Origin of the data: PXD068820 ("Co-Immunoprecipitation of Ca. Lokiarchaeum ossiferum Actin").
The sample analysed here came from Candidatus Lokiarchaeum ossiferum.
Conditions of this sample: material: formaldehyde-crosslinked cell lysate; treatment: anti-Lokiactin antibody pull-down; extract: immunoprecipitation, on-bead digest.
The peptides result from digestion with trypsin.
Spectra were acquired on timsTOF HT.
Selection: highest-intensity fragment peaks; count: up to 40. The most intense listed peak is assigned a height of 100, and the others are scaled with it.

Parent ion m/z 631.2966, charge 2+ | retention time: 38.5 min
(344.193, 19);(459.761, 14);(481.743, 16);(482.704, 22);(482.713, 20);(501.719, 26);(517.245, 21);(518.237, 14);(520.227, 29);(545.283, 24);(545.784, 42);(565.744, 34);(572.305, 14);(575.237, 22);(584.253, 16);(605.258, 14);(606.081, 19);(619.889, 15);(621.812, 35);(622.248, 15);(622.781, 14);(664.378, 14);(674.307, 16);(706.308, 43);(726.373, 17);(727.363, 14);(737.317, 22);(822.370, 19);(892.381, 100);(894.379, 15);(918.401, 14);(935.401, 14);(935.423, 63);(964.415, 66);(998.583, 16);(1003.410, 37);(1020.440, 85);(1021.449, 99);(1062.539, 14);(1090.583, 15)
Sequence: IQQWWEDEK
Match probability: 0.99
Mods: none
Formula: C58H80N14O18
Monoisotopic mass: 1260.5775 Da
Intensity explained: 41%
Bonds covered: 4 of 8
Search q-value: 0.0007
Neutral mass: 1260.579 Da
Stretches of unproven order: I1-Q2, E6-K9
Peak labels:
* 501.72 = y7-H2O++
* 520.23 = y4
* 565.74 = y8-H2O++
* 622.78 = precursor-NH3++
* 706.31 = y5
* 892.38 = y6
* 1003.41 = y7-NH3
* 1020.44 = y7
* 1021.45 = y7 isotope